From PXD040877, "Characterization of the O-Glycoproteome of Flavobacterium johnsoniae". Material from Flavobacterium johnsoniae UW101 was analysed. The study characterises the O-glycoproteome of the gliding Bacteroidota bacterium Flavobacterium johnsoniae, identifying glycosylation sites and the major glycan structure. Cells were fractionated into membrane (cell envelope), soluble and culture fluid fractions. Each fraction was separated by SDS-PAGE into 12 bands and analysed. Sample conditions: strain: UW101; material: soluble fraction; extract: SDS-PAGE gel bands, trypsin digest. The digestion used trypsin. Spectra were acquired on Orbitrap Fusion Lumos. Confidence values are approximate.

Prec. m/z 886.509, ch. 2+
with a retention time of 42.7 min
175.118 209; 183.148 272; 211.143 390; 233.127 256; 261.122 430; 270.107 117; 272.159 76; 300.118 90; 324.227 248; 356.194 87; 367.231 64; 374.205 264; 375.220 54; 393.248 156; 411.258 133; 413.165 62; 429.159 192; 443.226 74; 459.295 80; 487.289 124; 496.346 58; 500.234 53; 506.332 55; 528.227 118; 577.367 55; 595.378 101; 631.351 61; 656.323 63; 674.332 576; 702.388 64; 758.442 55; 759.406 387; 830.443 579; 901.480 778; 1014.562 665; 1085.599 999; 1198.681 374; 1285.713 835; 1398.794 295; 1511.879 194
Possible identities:
* YPLLSLALAAGASQQIR (prob. 90%)
Modified residues: none; Molecular formula: C80H134N22O23; Monoisotopic mass: 1770.9992 Da; Intensity explained: 82%; Source protein: Molybdopterin dehydrogenase, FAD-binding (Fjoh_4201, A5FC65); Residues: 87-103; Precursor neutral mass: 1771.003 Da; Residues the ladder does not order: Y1-P2, S13-I16
Ion assignments: [(175.118, "y1"), (183.148, "int(PL-CO)"), (211.143, "int(PL)"), (233.127, "a2"), (261.122, "b2"), (272.159, "int(SLA)"), (324.227, "int(PLL)"), (356.194, "b3-H2O"), (374.205, "b3"), (411.258, "int(PLLS)"), (459.295, "a4"), (487.289, "b4"), (595.378, "int(PLLSLA)"), (631.351, "y5"), (702.388, "y6"), (758.442, "b7"), (759.406, "y7"), (830.443, "y8"), (901.480, "y9"), (1014.562, "y10"), (1085.599, "y11"), (1198.681, "y12"), (1285.713, "y13"), (1398.794, "y14"), (1511.879, "y15")]